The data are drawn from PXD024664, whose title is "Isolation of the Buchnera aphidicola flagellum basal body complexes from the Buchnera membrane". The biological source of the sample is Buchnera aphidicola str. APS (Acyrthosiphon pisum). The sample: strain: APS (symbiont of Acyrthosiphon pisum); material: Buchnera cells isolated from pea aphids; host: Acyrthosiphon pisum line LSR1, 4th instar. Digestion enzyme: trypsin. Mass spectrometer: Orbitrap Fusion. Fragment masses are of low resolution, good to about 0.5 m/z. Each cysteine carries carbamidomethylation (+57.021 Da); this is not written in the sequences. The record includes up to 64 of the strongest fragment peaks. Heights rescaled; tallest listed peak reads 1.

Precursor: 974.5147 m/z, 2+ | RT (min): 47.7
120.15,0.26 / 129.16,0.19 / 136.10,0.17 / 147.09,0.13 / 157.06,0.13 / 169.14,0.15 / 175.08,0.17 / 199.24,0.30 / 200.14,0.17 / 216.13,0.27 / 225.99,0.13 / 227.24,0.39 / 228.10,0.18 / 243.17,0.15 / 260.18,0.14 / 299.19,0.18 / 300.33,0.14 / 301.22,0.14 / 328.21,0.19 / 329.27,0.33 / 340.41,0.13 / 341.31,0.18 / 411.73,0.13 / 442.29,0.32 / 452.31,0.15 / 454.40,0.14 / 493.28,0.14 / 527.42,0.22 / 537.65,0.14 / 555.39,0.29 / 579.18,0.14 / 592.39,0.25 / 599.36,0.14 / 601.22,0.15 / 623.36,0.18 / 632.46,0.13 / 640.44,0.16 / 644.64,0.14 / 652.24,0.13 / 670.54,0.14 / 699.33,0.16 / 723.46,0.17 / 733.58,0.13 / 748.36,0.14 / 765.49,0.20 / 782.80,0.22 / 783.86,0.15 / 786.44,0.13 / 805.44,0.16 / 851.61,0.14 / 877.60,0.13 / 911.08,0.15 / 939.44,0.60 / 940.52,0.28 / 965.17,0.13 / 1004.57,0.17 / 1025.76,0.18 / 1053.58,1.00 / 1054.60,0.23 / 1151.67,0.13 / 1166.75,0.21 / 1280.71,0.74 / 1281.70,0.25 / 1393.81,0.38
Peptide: LITNLININPNEFYNR
Probability correct: 99%
Modifications: none
Elemental formula: C88H138N24O26
Precursor mass error: -3.4 ppm
Bonds covered: 11 of 15
Protein: Outer membrane protein assembly factor BamA (bamA, P57331)
Position in protein: 283-298
Order not shown by the fragments: P10-E12, Y14-N15
Explained peaks:
ion	m/z
y8+	1053.58
y10+	1280.71
y7+	939.44
b2+	227.24
y11+	1393.81
b4+	442.29
a2+	199.24
b5+	555.39
y7+ iso1	940.52
immonium F	120.15
y10+ iso1	1281.70
y8+ iso1	1054.60
a5+ or y8++	527.42
y9+	1166.75
b7-NH3+	765.49
b3+	328.21
immonium Y	136.10
y1+	175.08
a6+	640.44
y3+	452.31
y4+	599.36
b8-H2O+	877.60